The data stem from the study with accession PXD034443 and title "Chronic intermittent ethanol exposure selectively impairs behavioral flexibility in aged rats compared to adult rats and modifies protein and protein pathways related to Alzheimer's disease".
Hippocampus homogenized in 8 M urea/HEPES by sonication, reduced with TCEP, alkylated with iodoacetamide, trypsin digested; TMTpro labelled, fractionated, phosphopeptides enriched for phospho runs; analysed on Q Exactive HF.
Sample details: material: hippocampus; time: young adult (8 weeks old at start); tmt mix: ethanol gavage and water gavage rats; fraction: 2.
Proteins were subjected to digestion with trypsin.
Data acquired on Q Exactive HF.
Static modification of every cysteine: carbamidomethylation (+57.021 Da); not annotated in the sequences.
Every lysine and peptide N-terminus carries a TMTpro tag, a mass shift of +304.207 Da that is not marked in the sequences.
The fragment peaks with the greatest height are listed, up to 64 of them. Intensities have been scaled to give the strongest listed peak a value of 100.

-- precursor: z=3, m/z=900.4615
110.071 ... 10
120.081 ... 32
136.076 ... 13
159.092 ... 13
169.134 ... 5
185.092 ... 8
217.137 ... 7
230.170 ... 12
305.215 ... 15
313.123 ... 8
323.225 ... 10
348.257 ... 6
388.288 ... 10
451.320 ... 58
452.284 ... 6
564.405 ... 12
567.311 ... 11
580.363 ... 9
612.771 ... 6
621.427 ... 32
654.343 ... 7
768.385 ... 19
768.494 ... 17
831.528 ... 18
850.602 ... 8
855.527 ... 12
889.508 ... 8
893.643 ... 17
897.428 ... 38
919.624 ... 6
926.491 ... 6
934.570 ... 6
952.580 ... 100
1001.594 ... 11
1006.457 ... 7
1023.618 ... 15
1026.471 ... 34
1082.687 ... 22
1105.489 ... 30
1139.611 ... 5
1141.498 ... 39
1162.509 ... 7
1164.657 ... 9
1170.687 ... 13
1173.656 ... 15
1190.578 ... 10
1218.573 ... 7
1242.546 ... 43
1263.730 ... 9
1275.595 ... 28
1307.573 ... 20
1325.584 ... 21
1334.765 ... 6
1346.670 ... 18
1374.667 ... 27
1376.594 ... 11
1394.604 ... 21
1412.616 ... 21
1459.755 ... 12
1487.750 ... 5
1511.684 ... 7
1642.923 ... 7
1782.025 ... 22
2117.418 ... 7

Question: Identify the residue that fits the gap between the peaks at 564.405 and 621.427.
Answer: The spacing comes out at 57.022. That corresponds to glycine (G), residue mass 57.021.

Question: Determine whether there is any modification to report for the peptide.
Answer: The answer is no.

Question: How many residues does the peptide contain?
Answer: Number of residues: 19.

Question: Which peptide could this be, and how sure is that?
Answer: FDSNEEDTTSVFAPSFGLK
Estimated confidence: secure

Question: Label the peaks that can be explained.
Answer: 952.580 = y6; 451.320 = y1; 1242.546 = b8; 1141.498 = b7; 897.428 = b5; 1026.471 = b6; 621.427 = y3; 120.081 = immonium F; 1325.584 = b9-H2O; 1412.616 = b10-H2O; 768.385 = b4; 768.494 = y4; 1023.618 = y7; 305.215 = tag ion; 1170.687 = y8; 564.405 = y2; 855.527 = y5; 567.311 = b2; 185.092 = PS internal; 654.343 = b3; 1511.684 = b11-H2O; 452.284 = b1; 934.570 = y6-H2O

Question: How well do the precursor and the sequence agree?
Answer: We calculate m/z 900.4614, so the error is +0.1 ppm.